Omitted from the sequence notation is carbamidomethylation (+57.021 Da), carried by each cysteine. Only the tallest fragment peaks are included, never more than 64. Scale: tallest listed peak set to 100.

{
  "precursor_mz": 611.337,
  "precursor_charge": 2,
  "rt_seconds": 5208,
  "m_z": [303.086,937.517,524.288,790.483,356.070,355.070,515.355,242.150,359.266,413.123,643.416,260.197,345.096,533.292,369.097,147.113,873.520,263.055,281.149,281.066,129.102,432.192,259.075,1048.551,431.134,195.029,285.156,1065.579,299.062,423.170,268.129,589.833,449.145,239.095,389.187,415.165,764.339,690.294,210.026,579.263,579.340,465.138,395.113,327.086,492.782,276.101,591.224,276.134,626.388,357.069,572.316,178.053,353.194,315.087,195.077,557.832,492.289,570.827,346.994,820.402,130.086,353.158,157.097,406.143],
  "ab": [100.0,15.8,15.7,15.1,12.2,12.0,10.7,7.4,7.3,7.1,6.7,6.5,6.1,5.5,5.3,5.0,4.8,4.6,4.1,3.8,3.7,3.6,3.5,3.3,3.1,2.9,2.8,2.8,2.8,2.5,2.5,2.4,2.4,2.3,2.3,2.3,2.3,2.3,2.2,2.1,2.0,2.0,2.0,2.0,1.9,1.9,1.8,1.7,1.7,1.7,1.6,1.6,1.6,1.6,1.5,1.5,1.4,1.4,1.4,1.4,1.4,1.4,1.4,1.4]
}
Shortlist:
1. [+43.0058]-IQM[+15.9949]FQGVVLK [likely, 75%]
Measured neutral mass: 1220.659 Da
Assignments:
a1+ 129.10
y1-NH3+ 130.09
y1+ 147.11
b1+ 157.10
y2+ 260.20
b2-NH3+ 268.13
b2+ 285.16
y3+ 359.27
b3-NH3+ 415.17
int. QM[+15.9949]F 423.17
b3+ 432.19
y5+ 515.36
y9++ 533.29
b4+ 579.26
prec-CH4SO++ 579.34
y6-NH3+ 626.39
y6+ 643.42
b5-NH3+ 690.29
b6+ 764.34
y7+ 790.48
y8-CH4SO+ 873.52
y8+ 937.52
y9-NH3+ 1048.55
y9+ 1065.58

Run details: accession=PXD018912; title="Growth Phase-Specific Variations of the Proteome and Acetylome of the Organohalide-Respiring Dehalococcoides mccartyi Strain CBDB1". Taxon: Dehalococcoides mccartyi CBDB1. The study examines how the proteome and the lysine acetylome of the organohalide-respiring bacterium Dehalococcoides mccartyi strain CBDB1 change across growth phases when it grows on 1,2,3-trichlorobenzene. Triplicate cultures were harvested in exponential and stationary phase. A second experiment also covered the inoculum and a control culture without electron acceptor, alongside transcript quantification of reductive dehalogenase genes. Conditions of this sample: strain: CBDB1; material: cells; medium: carbonate-buffered synthetic medium with acetate, hydrogen and 1,2,3-trichlorobenzene. Digestion enzyme: trypsin.